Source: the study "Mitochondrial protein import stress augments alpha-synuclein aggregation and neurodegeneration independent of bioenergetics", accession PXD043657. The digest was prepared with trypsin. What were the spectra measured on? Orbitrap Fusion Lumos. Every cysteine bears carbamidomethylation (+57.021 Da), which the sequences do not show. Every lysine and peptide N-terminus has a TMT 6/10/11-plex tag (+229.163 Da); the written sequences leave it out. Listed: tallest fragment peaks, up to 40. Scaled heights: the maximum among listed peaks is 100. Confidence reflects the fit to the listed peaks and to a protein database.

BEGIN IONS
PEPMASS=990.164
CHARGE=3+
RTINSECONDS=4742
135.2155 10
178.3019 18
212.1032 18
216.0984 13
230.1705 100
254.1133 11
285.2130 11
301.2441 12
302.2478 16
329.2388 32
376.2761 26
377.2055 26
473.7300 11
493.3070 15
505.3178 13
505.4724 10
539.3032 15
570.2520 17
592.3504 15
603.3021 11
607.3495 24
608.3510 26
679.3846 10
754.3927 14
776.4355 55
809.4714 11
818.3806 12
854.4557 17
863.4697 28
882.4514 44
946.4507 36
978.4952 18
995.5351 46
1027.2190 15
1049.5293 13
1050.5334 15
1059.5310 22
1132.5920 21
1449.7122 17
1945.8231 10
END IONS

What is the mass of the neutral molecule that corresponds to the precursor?
From (m/z − 1.00728) × 3 we get 2967.470 Da.

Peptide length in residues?
It has 23 residues.

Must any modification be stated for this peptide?
Yes, this peptide has oxidation on M1.

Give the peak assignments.
376.2761 = y1 +K, 505.3178 = y2 +E, 592.3504 = y3 +S, 679.3846 = y4 +S, 776.4355 = y5 +P, 863.4697 = y6 +S, 978.4952 = y7 +D, 1049.5293 = y8 +A, 377.2055 = b1 +M[+15.9949], 603.3021 = b3 +PE, 946.4507 = b6 +TNQ, 1059.5310 = b7 +L, 539.3032 = b3-CH4SO, 754.3927 = b5-CH4SO, 882.4514 = b6-CH4SO, 995.5351 = b7-CH4SO, 1132.5920 = b8-CH4SO, 570.2520 = internal-PETNQ, 230.1705 = intact tag, 1050.5334 = y8 iso1

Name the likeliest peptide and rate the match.
M[+15.9949]PETNQLHLPNPSSQADSPSSEK, probability 99%

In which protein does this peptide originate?
LIM and calponin homology domains-containing protein 1 (Limch1, Q3UH68), residues 734 to 756.

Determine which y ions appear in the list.
y1, y2, y3, y4, y5, y6, y7 and y8.

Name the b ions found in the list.
b1, b3, b6 and b7.

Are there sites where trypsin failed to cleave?
Zero missed sites.